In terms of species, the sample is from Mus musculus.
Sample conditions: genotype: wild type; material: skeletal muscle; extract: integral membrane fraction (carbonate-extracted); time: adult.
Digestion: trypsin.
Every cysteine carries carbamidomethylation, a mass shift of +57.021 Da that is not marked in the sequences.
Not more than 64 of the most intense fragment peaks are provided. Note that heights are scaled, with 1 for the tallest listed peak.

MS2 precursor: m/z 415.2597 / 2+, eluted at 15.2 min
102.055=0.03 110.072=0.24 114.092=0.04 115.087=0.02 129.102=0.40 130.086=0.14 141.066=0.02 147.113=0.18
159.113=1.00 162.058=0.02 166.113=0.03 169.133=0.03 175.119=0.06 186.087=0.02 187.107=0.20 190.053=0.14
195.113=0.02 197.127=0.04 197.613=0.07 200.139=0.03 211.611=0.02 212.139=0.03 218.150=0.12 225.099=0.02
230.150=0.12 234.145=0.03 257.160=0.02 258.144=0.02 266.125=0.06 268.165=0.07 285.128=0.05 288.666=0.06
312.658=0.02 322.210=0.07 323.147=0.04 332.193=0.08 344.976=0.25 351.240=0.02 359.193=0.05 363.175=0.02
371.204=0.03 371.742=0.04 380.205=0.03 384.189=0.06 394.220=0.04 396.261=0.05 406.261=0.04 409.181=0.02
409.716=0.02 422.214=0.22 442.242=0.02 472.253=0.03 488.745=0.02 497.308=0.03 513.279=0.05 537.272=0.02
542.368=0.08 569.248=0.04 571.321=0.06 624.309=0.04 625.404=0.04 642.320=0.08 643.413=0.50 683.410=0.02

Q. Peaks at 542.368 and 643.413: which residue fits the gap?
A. A residue mass of 101.048, that of threonine (T), matches the observed gap of 101.045.

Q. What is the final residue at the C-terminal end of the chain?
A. Lysine, i.e. K.

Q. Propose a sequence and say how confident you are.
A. SVTKPVAK, confident, 98%

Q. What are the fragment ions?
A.
m/z 159.113: a2
m/z 643.413: y6
m/z 129.102: y1-H2O
m/z 187.107: b2
m/z 147.113: y1
m/z 130.086: y1-NH3
m/z 218.150: y2
m/z 230.150: int TK
m/z 542.368: y5
m/z 322.210: y6++
m/z 268.165: int PVA
m/z 396.261: y4-H2O
m/z 406.261: precursor-H2O++
m/z 197.127: int PV
m/z 371.742: y7++
m/z 625.404: y6-H2O
m/z 212.139: int TK-H2O
m/z 200.139: y2-H2O
m/z 169.133: int PV-CO
m/z 683.410: b7

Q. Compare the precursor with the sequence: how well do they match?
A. Calc. m/z 415.2607, error -2.5 ppm.

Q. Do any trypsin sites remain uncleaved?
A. Missed sites: 0.

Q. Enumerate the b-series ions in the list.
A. b2 and b7.